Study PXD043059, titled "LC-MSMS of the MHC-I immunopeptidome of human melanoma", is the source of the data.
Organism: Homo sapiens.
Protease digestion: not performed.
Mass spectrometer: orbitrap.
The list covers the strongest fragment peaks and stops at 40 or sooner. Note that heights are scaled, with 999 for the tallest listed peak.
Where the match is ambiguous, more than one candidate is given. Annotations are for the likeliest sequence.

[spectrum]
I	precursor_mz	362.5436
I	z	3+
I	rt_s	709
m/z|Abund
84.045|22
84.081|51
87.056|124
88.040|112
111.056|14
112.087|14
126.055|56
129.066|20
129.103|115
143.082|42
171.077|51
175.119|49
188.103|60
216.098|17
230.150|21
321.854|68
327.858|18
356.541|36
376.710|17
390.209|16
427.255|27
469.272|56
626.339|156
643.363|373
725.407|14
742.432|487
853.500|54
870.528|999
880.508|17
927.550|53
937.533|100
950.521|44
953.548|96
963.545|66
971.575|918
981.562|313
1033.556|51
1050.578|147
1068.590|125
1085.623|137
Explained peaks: 84.081 is immonium K-NH3, 87.056 is a_1, 112.087 is immonium R-NH3, 175.119 is y_1, 188.103 is a_2, 216.098 is b_2, 230.150 is TK internal, 356.541 is precursor-H2O³⁺, 390.209 is y_3, 427.255 is y_7-NH3²⁺, 626.339 is y_5-NH3, 643.363 is y_5, 725.407 is y_6-NH3, 742.432 is y_6, 853.500 is y_7-NH3, 870.528 is y_7, 971.575 is y_8, 1085.623 is precursor
Call: NTKVPRNTR (prob. 0.99)
PTMs: none; Elemental formula: C44H80N18O14; Error: -1.1 ppm; Explained intensity: 69%; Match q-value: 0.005; Protein: Mevalonate kinase (MVK, Q03426); Location: 236-244; Taxon: Homo sapiens; Observed mass: 1084.609 Da